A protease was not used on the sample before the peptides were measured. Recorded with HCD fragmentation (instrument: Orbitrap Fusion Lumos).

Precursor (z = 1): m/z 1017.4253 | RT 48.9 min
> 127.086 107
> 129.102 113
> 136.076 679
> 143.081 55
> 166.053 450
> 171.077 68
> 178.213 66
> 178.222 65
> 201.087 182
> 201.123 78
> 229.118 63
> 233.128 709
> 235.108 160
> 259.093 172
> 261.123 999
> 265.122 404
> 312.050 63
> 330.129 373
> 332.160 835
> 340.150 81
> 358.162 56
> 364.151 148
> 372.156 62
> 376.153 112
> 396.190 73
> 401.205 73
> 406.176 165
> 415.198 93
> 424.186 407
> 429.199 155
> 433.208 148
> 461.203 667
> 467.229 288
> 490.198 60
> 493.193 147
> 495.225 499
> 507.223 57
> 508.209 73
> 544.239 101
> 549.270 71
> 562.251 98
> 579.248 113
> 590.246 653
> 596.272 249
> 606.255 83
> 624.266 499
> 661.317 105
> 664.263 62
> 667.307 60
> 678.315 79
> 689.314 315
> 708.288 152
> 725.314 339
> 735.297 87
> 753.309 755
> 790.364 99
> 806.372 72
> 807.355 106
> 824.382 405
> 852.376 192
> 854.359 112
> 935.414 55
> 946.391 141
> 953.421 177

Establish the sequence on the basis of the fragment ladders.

A neutral mass of 1016.418 Da follows from the precursor at m/z 1017.4253 with charge 1+.

y ions read from the C-terminal end; the starting point is water plus a proton (19.018):
y1 166.053: +147.035 = M(+15.99)
y2 265.122: +99.069 = V
y? 854.359: +589.237 = a gap that this step does not resolve
Last y ion to whole peptide (MH+): 163.07 = Y

b series from the N-terminal end, starting value H+ (1.007):
b2 261.123: +260.116 = a mass that would fit L/I + M(+15.99), or P + Y
b3 424.186: +163.063 = Y
b4 495.225: +71.039 = A
b5 624.266: +129.041 = E
b6 753.309: +129.043 = E
b7 852.376: +99.067 = V
Gap from the last b ion to MH+ - H2O: 147.04 = M(+15.99)

From b 261.123, y 854.359 and the neutral mass: 97.05 = P

The assignment is YPYAEEVM(ox), and calculation gives its mass as 1016.416 Da.

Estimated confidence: 99%
Fragment assignments:
136.076 Y immonium
166.053 y1
201.087 internal AE
201.123 y2-CH4SO
229.118 internal EV
233.128 a2
235.108 internal YA
259.093 internal EE
261.123 b2
265.122 y2
330.129 internal AEE
332.160 internal PYA
340.150 internal EEV-H2O
358.162 internal EEV
364.151 internal YAE
376.153 y3-H2O
396.190 a3
424.186 b3
429.199 internal AEEV
461.203 internal PYAE
467.229 a4
493.193 internal YAEE
495.225 b4
590.246 internal PYAEE
596.272 a5
606.255 b5-H2O
624.266 b5
689.314 internal PYAEEV
725.314 a6
735.297 b6-H2O
753.309 b6
790.364 y7-CH4SO
824.382 a7
852.376 b7
854.359 y7
953.421 parent-CH4SO